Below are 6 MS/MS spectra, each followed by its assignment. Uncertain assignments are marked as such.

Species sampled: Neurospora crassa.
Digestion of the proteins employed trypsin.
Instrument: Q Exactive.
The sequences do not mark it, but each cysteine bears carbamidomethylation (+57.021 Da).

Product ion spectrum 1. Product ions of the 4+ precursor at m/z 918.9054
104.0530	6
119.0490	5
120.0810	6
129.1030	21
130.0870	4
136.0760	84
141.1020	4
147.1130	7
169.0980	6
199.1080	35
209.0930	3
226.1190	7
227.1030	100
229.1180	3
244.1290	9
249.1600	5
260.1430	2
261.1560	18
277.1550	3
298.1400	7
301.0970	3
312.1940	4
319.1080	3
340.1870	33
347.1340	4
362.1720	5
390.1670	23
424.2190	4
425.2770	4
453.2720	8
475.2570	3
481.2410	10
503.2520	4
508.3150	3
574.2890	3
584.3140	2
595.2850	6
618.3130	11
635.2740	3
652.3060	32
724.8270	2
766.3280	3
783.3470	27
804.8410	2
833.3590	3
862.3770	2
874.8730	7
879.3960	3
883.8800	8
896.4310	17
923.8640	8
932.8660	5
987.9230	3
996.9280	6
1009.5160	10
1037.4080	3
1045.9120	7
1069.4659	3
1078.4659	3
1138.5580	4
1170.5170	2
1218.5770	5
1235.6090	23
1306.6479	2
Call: LDMKDEDRTNT(+79.97)FCGTPEYLAPELLMGNGYNK
Probability correct: 55%
Competing matches: LDMKDEDRT(+79.97)NTFCGTPEYLAPELLMGNGYNK - 40%
The peaks do not settle the modification site.
Observed mass: 3671.592 Da
Peaks accounted for for the first candidate:
m/z 104.0530: immonium M
m/z 120.0810: immonium F
m/z 129.1030: y1-H2O+
m/z 130.0870: y1-NH3+
m/z 136.0760: immonium Y
m/z 141.1020: int AP-CO
m/z 147.1130: y1+
m/z 169.0980: int AP
m/z 199.1080: int TP
m/z 209.0930: int PE-H2O
m/z 227.1030: int PE
m/z 229.1180: b2+
m/z 244.1290: y2-NH3+
m/z 249.1600: int YL-CO
m/z 260.1430: int MK
m/z 261.1560: y2+
m/z 277.1550: int YL
m/z 298.1400: int APE
m/z 301.0970: int CGT-H2O
m/z 319.1080: int CGT
m/z 340.1870: int PEL
m/z 390.1670: int PEY
m/z 424.2190: y3+
m/z 453.2720: int PELL
m/z 481.2410: y4+
m/z 503.2520: int PEYL
m/z 574.2890: int PEYLA
m/z 584.3140: int PELLM
m/z 595.2850: y5+
m/z 618.3130: y11++
m/z 635.2740: y6-NH3+
m/z 652.3060: y6+
m/z 724.8270: b12-H3PO4++
m/z 783.3470: y7+
m/z 804.8410: b13-H3PO4++
m/z 833.3590: b14-H3PO4++
m/z 879.3960: y8-NH3+
m/z 883.8800: b15-H3PO4++
m/z 896.4310: y8+
m/z 923.8640: b15-H2O++
m/z 932.8660: b15++
m/z 996.9280: b17-H3PO4++
m/z 1009.5160: y9+
m/z 1037.4080: b17-NH3++
m/z 1045.9120: b17++
m/z 1078.4659: b18-H3PO4++
m/z 1138.5580: y10+
m/z 1170.5170: b20-H3PO4++
m/z 1218.5770: y11-NH3+
m/z 1235.6090: y11+
m/z 1306.6479: y12+

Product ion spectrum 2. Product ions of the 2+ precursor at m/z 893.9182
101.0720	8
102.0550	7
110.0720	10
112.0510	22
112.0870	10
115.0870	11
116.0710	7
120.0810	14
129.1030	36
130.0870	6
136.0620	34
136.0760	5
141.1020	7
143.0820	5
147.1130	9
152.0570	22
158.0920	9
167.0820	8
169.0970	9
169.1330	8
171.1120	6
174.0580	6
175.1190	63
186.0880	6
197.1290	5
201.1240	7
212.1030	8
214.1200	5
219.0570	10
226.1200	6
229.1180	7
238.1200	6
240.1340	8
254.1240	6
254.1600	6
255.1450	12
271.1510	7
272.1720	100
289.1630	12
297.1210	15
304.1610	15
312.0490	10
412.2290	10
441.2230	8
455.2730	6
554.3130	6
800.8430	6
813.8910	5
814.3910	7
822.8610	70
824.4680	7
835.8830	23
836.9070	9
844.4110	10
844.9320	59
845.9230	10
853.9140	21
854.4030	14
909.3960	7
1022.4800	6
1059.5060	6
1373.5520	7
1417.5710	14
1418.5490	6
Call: NRTS(+79.97)LLLSGGSTSEER
Probability correct: 75%
Competing matches: NRT(+79.97)SLLLSGGSTSEER - 25%
The peaks do not settle the modification site.
Observed mass: 1785.822 Da
Peaks accounted for for the first candidate:
m/z 102.0550: immonium E
m/z 112.0870: immonium R-NH3
m/z 158.0920: y1-NH3+
m/z 175.1190: y1+
m/z 254.1240: b2-NH3+
m/z 271.1510: b2+
m/z 304.1610: y2+
m/z 441.2230: b4-H3PO4+
m/z 554.3130: b5-H3PO4+
m/z 836.9070: y15++
m/z 844.9320: parent-H3PO4++
m/z 909.3960: y9+
m/z 1022.4800: y10+

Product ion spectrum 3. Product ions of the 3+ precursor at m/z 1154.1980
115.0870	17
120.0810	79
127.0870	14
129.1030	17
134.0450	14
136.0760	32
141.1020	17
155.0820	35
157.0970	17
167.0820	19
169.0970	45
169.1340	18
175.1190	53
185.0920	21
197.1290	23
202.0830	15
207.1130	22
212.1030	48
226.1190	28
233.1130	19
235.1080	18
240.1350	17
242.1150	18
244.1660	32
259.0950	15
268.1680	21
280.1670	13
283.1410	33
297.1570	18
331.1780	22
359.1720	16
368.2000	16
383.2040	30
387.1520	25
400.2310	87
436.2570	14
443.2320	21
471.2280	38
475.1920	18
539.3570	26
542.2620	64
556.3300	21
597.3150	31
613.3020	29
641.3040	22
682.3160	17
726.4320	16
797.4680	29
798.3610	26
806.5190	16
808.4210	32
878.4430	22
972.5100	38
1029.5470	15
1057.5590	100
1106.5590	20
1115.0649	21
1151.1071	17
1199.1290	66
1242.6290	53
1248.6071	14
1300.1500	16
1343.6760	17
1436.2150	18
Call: FSGGSGPSSDSPADGLSLQSTAGNRYS(+79.97)AGLGVPQR
Probability correct: 65%
Competing matches: FSGGSGPSSDSPADGLSLQS(+79.97)TAGNRYSAGLGVPQR - 15%; FSGGSGPSSDSPADGLSLQST(+79.97)AGNRYSAGLGVPQR - 10%
The peaks do not settle the modification site.
Observed mass: 3459.572 Da
Peaks accounted for for the first candidate:
m/z 120.0810: immonium F
m/z 127.0870: int GP-CO
m/z 129.1030: int GV-CO
m/z 136.0760: immonium Y
m/z 141.1020: int PA-CO
m/z 155.0820: int GP
m/z 157.0970: int GV
m/z 167.0820: int PS-H2O
m/z 169.0970: int PA
m/z 169.1340: int VP-CO
m/z 175.1190: y1+
m/z 185.0920: int PS
m/z 197.1290: int VP
m/z 202.0830: int SGG
m/z 207.1130: a2+
m/z 226.1190: int PQ
m/z 235.1080: b2+
m/z 242.1150: int SGP
m/z 383.2040: y3-NH3+
m/z 387.1520: int PSSD
m/z 400.2310: y3+
m/z 475.1920: b6-H2O+
m/z 556.3300: y5+
m/z 726.4320: y7+
m/z 797.4680: y8+
m/z 808.4210: y16-H3PO4++
m/z 972.5100: y19-H3PO4++
m/z 1029.5470: y10-H3PO4+
m/z 1057.5590: y21-H3PO4++
m/z 1106.5590: y21++
m/z 1115.0649: y22-H3PO4++
m/z 1199.1290: y24-H3PO4++
m/z 1242.6290: y25-H3PO4++
m/z 1300.1500: y26-H3PO4++
m/z 1343.6760: y27-H3PO4++

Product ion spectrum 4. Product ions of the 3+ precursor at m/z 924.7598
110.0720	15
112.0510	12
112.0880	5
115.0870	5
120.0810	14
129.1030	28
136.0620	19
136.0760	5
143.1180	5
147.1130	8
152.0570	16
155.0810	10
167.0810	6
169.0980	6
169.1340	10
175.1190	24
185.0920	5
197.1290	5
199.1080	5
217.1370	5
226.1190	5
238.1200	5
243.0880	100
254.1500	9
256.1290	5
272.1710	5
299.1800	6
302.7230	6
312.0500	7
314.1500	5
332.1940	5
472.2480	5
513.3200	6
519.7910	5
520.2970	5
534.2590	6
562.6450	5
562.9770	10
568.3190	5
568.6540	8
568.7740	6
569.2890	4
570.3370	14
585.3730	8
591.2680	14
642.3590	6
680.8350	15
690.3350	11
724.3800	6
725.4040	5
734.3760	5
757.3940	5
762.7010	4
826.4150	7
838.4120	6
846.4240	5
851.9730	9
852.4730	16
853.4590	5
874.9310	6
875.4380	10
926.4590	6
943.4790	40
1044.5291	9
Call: GLPTHGSGGGGGGGSGS(+79.97)PSALTPGVVGGGMNR
Probability correct: 25%
Competing matches: GLPTHGSGGGGGGGSGSPS(+79.97)ALTPGVVGGGMNR - 10%; GLPTHGS(+79.97)GGGGGGGSGSPSALTPGVVGGGMNR - 10%; GLPT(+79.97)HGSGGGGGGGSGSPSALTPGVVGGGMNR - 5%
The peaks do not settle the modification site.
Observed mass: 2771.258 Da
Peaks accounted for for the first candidate:
m/z 110.0720: immonium H
m/z 112.0880: immonium R-NH3
m/z 143.1180: a2+
m/z 175.1190: y1+
m/z 238.1200: int PSA-H2O
m/z 254.1500: int PGV
m/z 256.1290: int PSA
m/z 472.2480: y10++
m/z 591.2680: y6+
m/z 690.3350: y7+
m/z 846.4240: y9+
m/z 926.4590: y10-NH3+
m/z 943.4790: y10+
m/z 1044.5291: y11+

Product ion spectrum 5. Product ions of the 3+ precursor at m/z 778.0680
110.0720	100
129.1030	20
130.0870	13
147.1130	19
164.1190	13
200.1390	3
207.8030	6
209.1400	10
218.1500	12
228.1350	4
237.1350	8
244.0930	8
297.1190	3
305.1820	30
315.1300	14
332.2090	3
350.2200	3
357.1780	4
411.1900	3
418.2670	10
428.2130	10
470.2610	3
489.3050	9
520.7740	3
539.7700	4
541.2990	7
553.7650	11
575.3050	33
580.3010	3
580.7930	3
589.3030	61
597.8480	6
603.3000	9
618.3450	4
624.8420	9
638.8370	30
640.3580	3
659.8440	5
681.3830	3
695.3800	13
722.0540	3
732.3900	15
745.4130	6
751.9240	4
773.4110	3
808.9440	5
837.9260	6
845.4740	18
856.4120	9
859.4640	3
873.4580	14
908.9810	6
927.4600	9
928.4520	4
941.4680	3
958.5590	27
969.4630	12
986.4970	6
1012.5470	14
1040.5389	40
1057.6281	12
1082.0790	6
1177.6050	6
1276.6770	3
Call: VS(+79.97)STLDRDAIHVLINEAISAK
Probability correct: 40%
Competing matches: VSS(+79.97)TLDRDAIHVLINEAISAK - 35%; VSST(+79.97)LDRDAIHVLINEAISAK - 20%
The peaks do not settle the modification site.
Observed mass: 2331.182 Da
Peaks accounted for for the first candidate:
m/z 110.0720: immonium H
m/z 129.1030: y1-H2O+
m/z 130.0870: y1-NH3+
m/z 147.1130: y1+
m/z 200.1390: y2-H2O+
m/z 209.1400: int HV-CO
m/z 218.1500: y2+
m/z 228.1350: int IN
m/z 237.1350: int HV
m/z 244.0930: int NE
m/z 297.1190: int NEA-H2O
m/z 305.1820: y3+
m/z 315.1300: int NEA
m/z 350.2200: int IHV
m/z 357.1780: b4-H3PO4+
m/z 418.2670: y4+
m/z 428.2130: int INEA
m/z 470.2610: b5-H3PO4+
m/z 489.3050: y5+
m/z 520.7740: b10-H3PO4++
m/z 589.3030: b11-H3PO4++
m/z 597.8480: y11++
m/z 618.3450: y6+
m/z 638.8370: b12-H3PO4++
m/z 695.3800: b13-H3PO4++
m/z 732.3900: y7+
m/z 745.4130: parent-H3PO4+++
m/z 751.9240: b14-H3PO4++
m/z 808.9440: b15-H3PO4++
m/z 845.4740: y8+
m/z 856.4120: b8-H3PO4+
m/z 873.4580: b16-H3PO4++
m/z 908.9810: b17-H3PO4++
m/z 927.4600: b9-H3PO4+
m/z 958.5590: y9+
m/z 1040.5389: b10-H3PO4+
m/z 1057.6281: y10+
m/z 1177.6050: b11-H3PO4+
m/z 1276.6770: b12-H3PO4+

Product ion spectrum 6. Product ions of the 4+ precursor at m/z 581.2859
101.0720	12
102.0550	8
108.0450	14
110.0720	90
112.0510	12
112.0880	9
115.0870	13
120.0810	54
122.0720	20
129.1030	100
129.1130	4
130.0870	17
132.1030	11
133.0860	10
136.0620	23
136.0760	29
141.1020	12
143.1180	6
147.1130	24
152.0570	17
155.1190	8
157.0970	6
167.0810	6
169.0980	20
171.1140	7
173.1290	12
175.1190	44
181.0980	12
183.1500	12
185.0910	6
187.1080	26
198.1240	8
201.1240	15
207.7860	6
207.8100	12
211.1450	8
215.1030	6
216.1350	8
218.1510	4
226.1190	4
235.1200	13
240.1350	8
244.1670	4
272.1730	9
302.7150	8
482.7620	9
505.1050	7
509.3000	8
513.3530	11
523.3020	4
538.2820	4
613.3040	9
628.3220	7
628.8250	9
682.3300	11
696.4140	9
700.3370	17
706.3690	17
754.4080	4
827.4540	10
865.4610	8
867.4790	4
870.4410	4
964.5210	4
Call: KAAGGGGGGSLGVYQHMNS(+79.97)PLKR
Probability correct: 90%
Error: +1.9 ppm | Bonds covered: 5 of 22 | Observed mass: 2321.114 Da
Peaks accounted for:
m/z 101.0720: immonium Q
m/z 110.0720: immonium H
m/z 112.0880: immonium R-NH3
m/z 129.1130: immonium R
m/z 136.0760: immonium Y
m/z 175.1190: y1+
m/z 482.7620: y8-H3PO4++
m/z 513.3530: y4+
m/z 613.3040: b9+
m/z 628.3220: y10-H3PO4++
m/z 628.8250: y10-H3PO4++ M+1
m/z 682.3300: b10-H2O+
m/z 696.4140: y6-H3PO4+
m/z 700.3370: b10+
m/z 706.3690: y12-H3PO4++
m/z 827.4540: y7-H3PO4+
m/z 870.4410: b12+
m/z 964.5210: y8-H3PO4+